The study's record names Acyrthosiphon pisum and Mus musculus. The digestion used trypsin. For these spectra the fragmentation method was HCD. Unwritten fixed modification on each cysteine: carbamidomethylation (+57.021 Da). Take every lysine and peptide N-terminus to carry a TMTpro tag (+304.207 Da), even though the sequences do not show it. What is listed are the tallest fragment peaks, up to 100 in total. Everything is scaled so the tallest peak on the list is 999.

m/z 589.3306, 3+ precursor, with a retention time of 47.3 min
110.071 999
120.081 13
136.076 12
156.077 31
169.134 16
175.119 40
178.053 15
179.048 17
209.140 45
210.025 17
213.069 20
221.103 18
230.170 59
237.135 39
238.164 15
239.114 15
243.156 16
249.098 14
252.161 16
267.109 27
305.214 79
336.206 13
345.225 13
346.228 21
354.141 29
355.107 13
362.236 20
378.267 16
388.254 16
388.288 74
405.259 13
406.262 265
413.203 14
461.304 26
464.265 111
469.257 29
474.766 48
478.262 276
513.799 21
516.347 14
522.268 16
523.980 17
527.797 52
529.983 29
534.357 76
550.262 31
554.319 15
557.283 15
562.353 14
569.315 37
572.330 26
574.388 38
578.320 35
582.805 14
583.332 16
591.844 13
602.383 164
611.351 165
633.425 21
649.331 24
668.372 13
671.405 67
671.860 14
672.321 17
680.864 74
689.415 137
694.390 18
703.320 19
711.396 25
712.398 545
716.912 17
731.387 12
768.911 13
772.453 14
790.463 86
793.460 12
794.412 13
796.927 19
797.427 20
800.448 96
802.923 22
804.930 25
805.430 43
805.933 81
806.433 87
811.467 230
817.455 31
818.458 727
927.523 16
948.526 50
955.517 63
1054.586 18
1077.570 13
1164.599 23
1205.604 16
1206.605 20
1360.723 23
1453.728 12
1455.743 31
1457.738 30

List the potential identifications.
TPVSEHVTKC (99%)

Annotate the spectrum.
179.048,y1
611.351,y2
712.398,y3
811.467,y4
948.526,y5
474.766,y5²⁺
1077.570,y6
1164.599,y7
582.805,y7²⁺
1360.723,y9
680.864,y9²⁺
406.262,b1
602.383,b3
689.415,b4
818.458,b5
955.517,b6
478.262,b6²⁺
1054.586,b7
527.797,b7²⁺
578.320,b8²⁺
694.390,y3-H2O
793.460,y4-H2O
671.860,y9-H2O²⁺
671.405,b4-H2O
800.448,b5-H2O
469.257,b6-H2O²⁺
569.315,b8-H2O²⁺
378.267,a1
574.388,a3
790.463,a5
927.523,a6
583.332,prec-H2O³⁺
209.140,int HV-CO
237.135,int HV
239.114,int EH-CO
249.098,int EH-H2O
267.109,int EH
354.141,int SEH
413.203,int PVSE
516.347,int TK-H2O
534.357,int TK
550.262,int PVSEH
633.425,int VTK
649.331,int PVSEHV
110.071,immonium H
305.214,whole tag

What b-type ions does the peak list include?
b1, b3, b4, b5, b6, b7 and b8.